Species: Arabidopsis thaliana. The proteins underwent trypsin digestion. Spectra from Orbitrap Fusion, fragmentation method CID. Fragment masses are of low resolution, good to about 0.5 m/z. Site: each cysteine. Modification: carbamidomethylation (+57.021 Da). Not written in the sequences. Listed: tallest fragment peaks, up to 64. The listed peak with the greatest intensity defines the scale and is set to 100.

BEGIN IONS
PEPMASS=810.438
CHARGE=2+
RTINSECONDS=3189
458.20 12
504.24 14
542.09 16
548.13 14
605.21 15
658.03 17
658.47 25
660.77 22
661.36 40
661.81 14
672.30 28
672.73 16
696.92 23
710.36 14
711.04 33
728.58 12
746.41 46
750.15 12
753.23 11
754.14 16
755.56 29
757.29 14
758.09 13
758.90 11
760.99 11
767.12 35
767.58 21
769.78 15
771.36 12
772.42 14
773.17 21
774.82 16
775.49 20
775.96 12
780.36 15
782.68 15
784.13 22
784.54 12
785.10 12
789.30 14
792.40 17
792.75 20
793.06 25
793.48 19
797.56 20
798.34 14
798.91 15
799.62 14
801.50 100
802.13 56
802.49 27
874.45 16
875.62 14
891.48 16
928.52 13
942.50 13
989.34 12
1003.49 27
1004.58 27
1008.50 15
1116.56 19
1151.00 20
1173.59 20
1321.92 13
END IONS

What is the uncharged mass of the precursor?
The calculation (m/z − 1.00728) × 2 returns 1618.861 Da.

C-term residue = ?
The residue is arginine (R).

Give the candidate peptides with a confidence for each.
EAVFGIEKEIEISR [99%]

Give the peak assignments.
mz,ion
504.24,b5 or y4
661.36,y11++
710.36,y12++
746.41,y6
801.50,prec-H2O++
874.45,y7 or b8
1003.49,y8 or b9
1116.56,y9 or b10
1173.59,y10

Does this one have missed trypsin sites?
missed=1; after K8.

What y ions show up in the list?
y6, y10, y11 and y12.

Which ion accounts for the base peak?
That peak, m/z 801.50, is prec-H2O++: the whole peptide after loss of water.

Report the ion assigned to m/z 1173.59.
The ion at m/z 1173.59 is y10, corresponding to the last 10 residues (GIEKEIEISR), charge 1+.